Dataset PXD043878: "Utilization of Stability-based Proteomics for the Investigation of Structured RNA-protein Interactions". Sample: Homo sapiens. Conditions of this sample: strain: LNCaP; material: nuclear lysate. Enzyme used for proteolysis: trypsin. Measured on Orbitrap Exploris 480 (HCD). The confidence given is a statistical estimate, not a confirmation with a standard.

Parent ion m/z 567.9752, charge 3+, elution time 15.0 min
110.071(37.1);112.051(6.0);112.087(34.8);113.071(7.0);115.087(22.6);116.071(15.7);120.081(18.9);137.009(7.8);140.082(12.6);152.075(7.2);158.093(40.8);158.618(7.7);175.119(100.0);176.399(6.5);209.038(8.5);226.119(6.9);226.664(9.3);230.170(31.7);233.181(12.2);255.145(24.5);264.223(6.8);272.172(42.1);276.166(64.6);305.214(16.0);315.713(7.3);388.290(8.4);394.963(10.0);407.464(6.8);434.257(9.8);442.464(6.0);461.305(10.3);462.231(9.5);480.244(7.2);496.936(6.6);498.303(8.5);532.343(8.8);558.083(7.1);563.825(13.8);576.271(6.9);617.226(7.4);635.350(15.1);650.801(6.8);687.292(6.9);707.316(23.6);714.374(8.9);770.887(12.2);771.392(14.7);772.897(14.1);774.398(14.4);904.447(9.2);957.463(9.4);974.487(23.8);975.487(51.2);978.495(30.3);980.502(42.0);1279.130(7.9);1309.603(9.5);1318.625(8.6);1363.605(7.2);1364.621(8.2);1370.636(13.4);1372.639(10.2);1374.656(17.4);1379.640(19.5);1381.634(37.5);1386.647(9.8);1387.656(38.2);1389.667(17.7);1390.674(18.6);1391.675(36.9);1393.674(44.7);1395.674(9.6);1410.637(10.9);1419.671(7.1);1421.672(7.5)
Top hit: (tmtpro)-EK(tmtpro)EMNGETR - very strong, 99%
Modified residues: a TMTpro tag on the N-terminus and a TMTpro tag on K2 | Matched intensity: 25% | Bonds covered: 6 of 8 | Observed mass: 1700.904 Da | Order not shown by the fragments: K2-E3, G6-E7
Peak annotations:
y1 175.119
y2 276.166
y4 462.231
y5 576.271
y6 707.316
b1 434.257
b3++ 498.303
b4++ 563.825
y1-NH3 158.093
R-NH3 immonium 112.087
cleaved tag 305.214